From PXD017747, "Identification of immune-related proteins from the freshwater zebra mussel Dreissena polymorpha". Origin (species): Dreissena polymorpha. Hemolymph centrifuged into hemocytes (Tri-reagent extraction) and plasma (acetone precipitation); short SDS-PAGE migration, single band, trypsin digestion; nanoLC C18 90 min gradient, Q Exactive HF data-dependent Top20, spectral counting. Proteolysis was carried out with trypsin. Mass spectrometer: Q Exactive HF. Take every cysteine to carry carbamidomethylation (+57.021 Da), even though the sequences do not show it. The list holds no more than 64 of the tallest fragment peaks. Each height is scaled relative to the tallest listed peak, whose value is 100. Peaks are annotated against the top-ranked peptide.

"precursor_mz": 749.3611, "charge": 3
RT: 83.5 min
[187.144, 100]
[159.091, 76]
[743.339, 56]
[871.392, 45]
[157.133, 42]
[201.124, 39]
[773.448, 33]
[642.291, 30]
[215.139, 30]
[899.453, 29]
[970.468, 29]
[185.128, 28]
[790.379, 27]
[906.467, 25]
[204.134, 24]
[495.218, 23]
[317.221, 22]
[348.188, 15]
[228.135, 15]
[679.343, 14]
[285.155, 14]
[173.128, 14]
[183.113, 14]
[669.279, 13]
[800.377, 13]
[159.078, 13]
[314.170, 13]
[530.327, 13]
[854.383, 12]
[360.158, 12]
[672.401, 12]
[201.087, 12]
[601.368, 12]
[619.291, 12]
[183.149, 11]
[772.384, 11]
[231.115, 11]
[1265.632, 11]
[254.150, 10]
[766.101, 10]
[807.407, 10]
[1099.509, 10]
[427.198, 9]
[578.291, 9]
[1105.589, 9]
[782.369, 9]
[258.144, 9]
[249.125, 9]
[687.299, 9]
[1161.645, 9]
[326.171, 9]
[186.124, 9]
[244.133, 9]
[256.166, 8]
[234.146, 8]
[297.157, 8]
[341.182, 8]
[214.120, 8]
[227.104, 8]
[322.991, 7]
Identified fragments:
234.146 → y2
348.188 → y3
495.218 → y4
642.291 → y5
743.339 → y6
871.392 → y7
970.468 → y8
1099.509 → y9
201.124 → b2
800.377 → b9
899.453 → b10
578.291 → y5-CH4SO
679.343 → y6-CH4SO
427.198 → y7-H2O++
906.467 → y8-CH4SO
183.113 → b2-H2O
254.150 → b3-H2O
782.369 → b9-H2O
173.128 → a2
772.384 → a9
214.120 → int(GGV)
Ranking:
1. ISAEGGVDAVFTEVQTFM(ox)NSK [very high]
Theoretical neutral mass: 2245.0573 Da | Precursor mass error: +1.9 ppm | Matched intensity: 38% | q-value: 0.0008 | Protein match: adenylate kinase (DPMN_152544, A0A9D4FHM8) | Location: 384-404 | Observed mass: 2245.061 Da | Residues whose order the peaks leave open: I1-S2, A3-A9, F11-T12, S20-K21